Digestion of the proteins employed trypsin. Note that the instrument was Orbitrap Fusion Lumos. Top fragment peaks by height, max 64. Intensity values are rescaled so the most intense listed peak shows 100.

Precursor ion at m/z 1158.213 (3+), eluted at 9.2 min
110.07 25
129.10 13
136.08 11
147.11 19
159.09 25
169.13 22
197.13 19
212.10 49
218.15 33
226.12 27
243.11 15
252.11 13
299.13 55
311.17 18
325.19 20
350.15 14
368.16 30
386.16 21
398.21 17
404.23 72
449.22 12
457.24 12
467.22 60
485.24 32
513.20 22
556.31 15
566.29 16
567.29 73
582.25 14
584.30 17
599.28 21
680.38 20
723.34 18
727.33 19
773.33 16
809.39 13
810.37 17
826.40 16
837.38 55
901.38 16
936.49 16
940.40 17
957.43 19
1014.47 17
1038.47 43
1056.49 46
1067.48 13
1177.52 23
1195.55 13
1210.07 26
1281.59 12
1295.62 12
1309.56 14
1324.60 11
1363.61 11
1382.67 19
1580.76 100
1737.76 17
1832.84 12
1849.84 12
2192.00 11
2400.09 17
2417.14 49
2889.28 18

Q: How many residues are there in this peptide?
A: It has 31 residues.

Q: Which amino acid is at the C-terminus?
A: K, lysine.

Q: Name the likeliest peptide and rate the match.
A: VPNSSVNQTEPQVSSSHNPTSTEEQQLYWAK
Match confidence: confident

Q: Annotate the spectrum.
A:
  110.07 imm(H)
  129.10 y1-H2O
  136.08 imm(Y)
  147.11 y1
  159.09 imm(W)
  169.13 a2
  197.13 b2
  212.10 int(PN)
  218.15 y2
  226.12 int(PQ)
  243.11 int(NQ)
  252.11 int(HN)
  299.13 int(PNS)
  311.17 b3
  325.19 int(PQV)
  350.15 int(YW)
  368.16 int(EQQ-H2O)
  386.16 int(EQQ)
  398.21 b4
  404.23 y3
  457.24 a5
  467.22 b5-H2O
  485.24 b5
  556.31 a6
  566.29 b6-H2O
  567.29 y4
  584.30 b6
  599.28 int(PNSSVN)
  680.38 y5
  809.39 b8-NH3
  826.40 b8
  936.49 y7
  1038.47 b10-H2O
  1056.49 b10
  1195.55 b23-H2O²⁺
  1281.59 b12
  1295.62 y10
  1324.60 b25-NH3²⁺
  1382.67 y11
  1580.76 y13
  2192.00 y19
  2400.09 y21-NH3
  2417.14 y21
  2889.28 y25

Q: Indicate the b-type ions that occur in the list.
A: b2, b3, b4, b5, b6, b8, b10 and b12.

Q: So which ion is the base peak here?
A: m/z 1580.76 is assigned as y13, that is, the last 13 residues (PTSTEEQQLYWAK), charge 1+.

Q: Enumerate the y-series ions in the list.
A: y1, y2, y3, y4, y5, y7, y10, y11, y13, y19, y21 and y25.